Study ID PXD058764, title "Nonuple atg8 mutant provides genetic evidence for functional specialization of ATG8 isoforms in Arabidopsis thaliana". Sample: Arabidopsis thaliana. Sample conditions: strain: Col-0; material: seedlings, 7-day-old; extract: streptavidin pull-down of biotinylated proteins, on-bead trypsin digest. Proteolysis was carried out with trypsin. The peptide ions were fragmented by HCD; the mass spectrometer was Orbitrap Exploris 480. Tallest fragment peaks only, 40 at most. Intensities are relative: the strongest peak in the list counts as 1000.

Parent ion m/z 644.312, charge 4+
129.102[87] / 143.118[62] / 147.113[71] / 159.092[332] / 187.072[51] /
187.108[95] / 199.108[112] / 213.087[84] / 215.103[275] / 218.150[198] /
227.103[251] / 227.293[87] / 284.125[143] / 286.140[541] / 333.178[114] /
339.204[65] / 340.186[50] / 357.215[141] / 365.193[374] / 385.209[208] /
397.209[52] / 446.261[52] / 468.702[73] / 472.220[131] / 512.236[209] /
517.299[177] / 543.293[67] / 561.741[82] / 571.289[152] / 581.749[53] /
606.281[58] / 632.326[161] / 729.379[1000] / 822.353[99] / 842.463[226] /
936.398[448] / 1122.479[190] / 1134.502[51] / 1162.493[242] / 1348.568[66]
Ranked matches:
- VDAVWPGWGHASENPELPDALDAK 0.99
Formula: C116H168N30O37
Intensity explained: 78%
Backbone bonds with an ion: 12 of 23
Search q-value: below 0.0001
Residues whose order the peaks leave open: V1-D2, P6-E16
Peak identities:
129.102: y1-H2O
147.113: y1
159.092: immonium W
187.072: DA internal
187.108: a2
199.108: PE-CO internal
213.087: PD internal
215.103: b2
218.150: y2
227.103: PE internal
284.125: PDA internal
286.140: b3
333.178: y3
340.186: PEL internal
357.215: a4
365.193: y7++
385.209: b4
397.209: LPDA internal
446.261: y4
472.220: DAVW internal
512.236: PDALD internal
517.299: y5
543.293: a5
571.289: b5
606.281: PGWGHA internal
632.326: y6
729.379: y7
842.463: y8